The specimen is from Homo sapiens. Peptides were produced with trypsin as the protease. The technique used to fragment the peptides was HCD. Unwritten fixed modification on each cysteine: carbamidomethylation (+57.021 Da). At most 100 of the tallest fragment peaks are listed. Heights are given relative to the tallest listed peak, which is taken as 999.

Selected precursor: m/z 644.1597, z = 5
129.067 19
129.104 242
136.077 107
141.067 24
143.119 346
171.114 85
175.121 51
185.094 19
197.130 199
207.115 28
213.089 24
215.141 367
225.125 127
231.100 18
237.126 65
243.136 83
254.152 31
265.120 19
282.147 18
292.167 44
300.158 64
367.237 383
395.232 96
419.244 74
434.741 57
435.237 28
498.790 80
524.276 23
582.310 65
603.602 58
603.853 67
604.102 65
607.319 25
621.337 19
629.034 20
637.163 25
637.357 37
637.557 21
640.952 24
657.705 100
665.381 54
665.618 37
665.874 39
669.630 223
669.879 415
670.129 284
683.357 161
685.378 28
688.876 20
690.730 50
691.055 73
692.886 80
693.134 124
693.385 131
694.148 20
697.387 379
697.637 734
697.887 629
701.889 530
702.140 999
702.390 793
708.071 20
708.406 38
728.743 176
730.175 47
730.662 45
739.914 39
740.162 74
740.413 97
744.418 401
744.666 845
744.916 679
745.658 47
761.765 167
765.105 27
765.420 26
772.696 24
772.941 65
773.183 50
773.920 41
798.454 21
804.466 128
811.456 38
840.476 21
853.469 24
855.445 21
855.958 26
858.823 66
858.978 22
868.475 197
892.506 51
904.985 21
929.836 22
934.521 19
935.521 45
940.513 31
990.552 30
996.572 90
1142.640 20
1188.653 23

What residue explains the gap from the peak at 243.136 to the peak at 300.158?
The difference is 57.022, which corresponds to glycine (G), residue mass 57.021.

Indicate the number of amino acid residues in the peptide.
27 residues.

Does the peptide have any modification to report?
No modifications to list.

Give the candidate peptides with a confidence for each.
ELGIETYKVNVSERLVQYVKGKTYPFR
Match probability: 0.99

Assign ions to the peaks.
[(175.121, "y1+"), (419.244, "y3+"), (582.310, "y4+"), (683.357, "y5+"), (811.456, "y6+"), (868.475, "y7+"), (434.741, "y7++"), (996.572, "y8+"), (498.790, "y8++"), (657.705, "y16+++"), (690.730, "y17+++"), (728.743, "y18+++"), (761.765, "y19+++"), (804.466, "y20+++"), (858.823, "y21+++"), (892.506, "y22+++"), (935.521, "y23+++"), (243.136, "b2+"), (300.158, "b3+"), (621.337, "y10-NH3++"), (685.378, "y11-NH3++"), (225.125, "b2-H2O+"), (282.147, "b3-H2O+"), (395.232, "b4-H2O+"), (524.276, "b5-H2O+"), (215.141, "a2+"), (136.077, "imm Y")]

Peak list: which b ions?
b2 and b3.

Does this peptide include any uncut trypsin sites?
Yes; the enzyme missed 4, after K8, R14, K20 and K22.

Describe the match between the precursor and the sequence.
With a calculated m/z of 644.1541, the error comes to +8.6 ppm.